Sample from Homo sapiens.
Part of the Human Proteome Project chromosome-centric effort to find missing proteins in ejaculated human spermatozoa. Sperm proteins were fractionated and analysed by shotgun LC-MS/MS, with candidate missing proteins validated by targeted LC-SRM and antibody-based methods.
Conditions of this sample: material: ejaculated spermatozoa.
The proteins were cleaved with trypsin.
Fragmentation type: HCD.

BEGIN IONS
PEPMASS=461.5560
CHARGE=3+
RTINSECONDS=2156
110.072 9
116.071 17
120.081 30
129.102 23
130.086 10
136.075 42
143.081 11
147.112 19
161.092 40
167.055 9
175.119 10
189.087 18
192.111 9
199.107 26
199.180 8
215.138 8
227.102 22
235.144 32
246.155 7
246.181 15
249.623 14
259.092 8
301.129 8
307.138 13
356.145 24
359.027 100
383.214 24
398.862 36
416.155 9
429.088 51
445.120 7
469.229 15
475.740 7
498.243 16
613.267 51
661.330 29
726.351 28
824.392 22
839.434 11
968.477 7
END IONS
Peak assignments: 175.12: y1 +R, 246.16: y2 +A, 383.21: y3 +H, 192.11: y3++, 498.24: y4 +D, 249.62: y4++, 613.27: y5 +N(deam), 307.14: y5++, 726.35: y6 +L, 839.43: y7 +L, 968.48: y8 +E, 398.86: y10+++ +PE, 189.09: b2 +TS, 475.74: y8-H2O++, 161.09: a2, 356.15: int PEE, 469.23: int PEEL, 110.07: H immonium
Likeliest peptide: TSPEELLN(deam)DHAR
Posterior probability: 0.99
PTMs: deamidation on N8
Molecular formula: C57H91N17O23
Mass error: -0.9 ppm
Matched intensity: 40%
Measured neutral mass: 1381.646 Da